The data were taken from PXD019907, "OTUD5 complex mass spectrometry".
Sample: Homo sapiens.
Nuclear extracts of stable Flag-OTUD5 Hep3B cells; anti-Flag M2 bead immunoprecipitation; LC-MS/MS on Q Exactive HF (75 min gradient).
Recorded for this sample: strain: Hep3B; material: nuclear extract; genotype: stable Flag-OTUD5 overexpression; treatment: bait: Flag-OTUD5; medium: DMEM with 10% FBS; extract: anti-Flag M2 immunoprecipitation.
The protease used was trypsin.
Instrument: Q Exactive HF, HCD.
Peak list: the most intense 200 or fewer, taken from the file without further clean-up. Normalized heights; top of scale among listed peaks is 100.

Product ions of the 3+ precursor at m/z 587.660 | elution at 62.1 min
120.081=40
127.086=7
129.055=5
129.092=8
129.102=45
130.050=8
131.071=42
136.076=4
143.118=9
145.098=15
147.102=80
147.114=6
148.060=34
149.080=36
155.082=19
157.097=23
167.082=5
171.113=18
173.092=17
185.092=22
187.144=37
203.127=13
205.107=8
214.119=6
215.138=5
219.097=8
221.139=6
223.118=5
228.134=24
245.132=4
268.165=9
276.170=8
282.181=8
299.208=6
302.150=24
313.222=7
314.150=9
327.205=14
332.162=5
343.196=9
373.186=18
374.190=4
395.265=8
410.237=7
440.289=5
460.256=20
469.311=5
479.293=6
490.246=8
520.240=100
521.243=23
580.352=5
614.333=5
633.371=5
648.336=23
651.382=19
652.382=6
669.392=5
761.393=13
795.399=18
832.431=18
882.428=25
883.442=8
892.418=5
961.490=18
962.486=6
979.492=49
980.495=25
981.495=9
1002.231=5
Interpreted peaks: y1 +E 148.060; y2 +A 219.097; y5 +PGF 520.240; y6 +K 648.336; y7 +F 795.399; y8 +S 882.428; y9 +P 979.492; y9^2 490.246; b2 +AT 173.092; b4 +IG 343.196; b8 669.392; y1-H2O 130.050; b2-H2O 155.082; b3-H2O 268.165; b8-H2O 651.382; a2 145.098; int GV-CO 129.102; int IG-CO 143.118; int GV 157.097; int PS-H2O 167.082; int IG 171.113; int PS 185.092; int TI-CO 187.144; int GVG 214.119; int TI 215.138; int GLG 228.134; int FK 276.170; int PGF 302.150; int PSF-H2O 314.150; int IGVG 327.205; int PSF 332.162; int PGFA 373.186; int PSFK 460.256; int PSFKPG 614.333; immonium F 120.081; int PGFA+i 374.190; y5+i 521.243; b8-H2O+i 652.382; y9+i 980.495; y9+2i 981.495
Top hit: ATIGVGLGLPSFKPGFAE
Match probability: 0.99
Alternative assignments: none
Modified residues: none
Elemental formula: C83H129N19O23
Share of listed intensity explained: 68%
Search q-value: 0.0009
Protein: OTU domain-containing protein 5 (OTUD5, Q96G74)
Location: 344-361
Organism: Homo sapiens
Neutral mass: 1759.958 Da
Specificity: one end was not made by the enzyme
Order not shown by the fragments: A1-T2, I3-G4, V5-G8, P14-F16